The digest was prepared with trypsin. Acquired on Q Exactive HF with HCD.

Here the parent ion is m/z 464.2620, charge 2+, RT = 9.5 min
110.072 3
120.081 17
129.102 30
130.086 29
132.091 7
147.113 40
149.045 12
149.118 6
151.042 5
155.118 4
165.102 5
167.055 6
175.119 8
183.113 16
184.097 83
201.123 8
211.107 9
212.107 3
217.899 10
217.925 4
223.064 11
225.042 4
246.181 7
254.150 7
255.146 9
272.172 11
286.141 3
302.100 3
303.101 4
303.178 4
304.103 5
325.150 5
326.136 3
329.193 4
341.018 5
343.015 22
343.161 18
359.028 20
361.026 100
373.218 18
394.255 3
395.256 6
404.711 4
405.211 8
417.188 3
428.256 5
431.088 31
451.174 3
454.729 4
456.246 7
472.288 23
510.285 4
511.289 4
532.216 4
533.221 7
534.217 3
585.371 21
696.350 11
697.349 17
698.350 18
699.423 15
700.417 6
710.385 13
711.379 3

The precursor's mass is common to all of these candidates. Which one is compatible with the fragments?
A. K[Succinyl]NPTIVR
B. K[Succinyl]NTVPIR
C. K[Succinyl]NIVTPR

C; K[Succinyl]NIVTPR.

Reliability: 0.90
Matched peaks: 175.119 -> y1, 201.123 -> a1, 255.146 -> y2-NH3, 272.172 -> y2, 325.150 -> b2-H2O, 326.136 -> b2-NH3, 343.161 -> b2, 373.218 -> y3, 456.246 -> b3, 472.288 -> y4, 585.371 -> y5